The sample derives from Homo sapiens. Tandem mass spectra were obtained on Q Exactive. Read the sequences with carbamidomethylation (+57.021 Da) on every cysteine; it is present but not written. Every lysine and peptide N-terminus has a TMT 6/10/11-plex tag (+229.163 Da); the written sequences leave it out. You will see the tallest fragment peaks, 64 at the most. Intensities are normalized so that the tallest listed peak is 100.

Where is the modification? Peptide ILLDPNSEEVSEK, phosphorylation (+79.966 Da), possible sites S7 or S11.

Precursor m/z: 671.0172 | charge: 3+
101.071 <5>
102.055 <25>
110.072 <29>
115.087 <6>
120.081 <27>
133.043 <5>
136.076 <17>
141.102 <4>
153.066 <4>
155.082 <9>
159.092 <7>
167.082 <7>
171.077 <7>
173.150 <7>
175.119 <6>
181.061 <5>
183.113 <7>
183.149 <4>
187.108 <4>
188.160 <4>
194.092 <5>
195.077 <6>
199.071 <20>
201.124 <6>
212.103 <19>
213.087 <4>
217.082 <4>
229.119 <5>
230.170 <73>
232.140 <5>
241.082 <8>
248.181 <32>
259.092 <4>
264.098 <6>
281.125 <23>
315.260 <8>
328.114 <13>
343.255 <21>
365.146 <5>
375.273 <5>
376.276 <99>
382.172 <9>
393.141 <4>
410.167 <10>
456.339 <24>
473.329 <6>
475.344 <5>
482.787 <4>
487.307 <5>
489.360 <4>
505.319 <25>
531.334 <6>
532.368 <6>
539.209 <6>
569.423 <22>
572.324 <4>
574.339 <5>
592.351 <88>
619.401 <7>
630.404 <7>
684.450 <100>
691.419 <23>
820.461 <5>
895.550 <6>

Localization to S7 is in line with y(3) at 592.351, y(4) at 691.419 and y(5) at 820.461; localization to S11 is not. The residue carrying it is S7: ILLDPNS(ph)EEVSEK.

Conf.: confident
What each peak is: 684.450 [b(4)], 376.276 [y(1)], 592.351 [y(3)], 230.170 [whole tag], 102.055 [imm E], 505.319 [y(2)], 456.339 [b(2)], 691.419 [y(4)], 569.423 [b(3)], 343.255 [b(1)], 199.071 [int(SE-H2O)], 212.103 [int(PN)], 315.260 [a(1)], 241.082 [int(EE-H2O)], 895.550 [b(6)], 201.124 [int(LD-CO)], 229.119 [int(LD)], 487.307 [y(2)-H2O], 820.461 [y(5)], 574.339 [y(3)-H2O], 217.082 [int(SE)], 187.108 [int(VS)], 259.092 [int(EE)], 213.087 [int(DP)]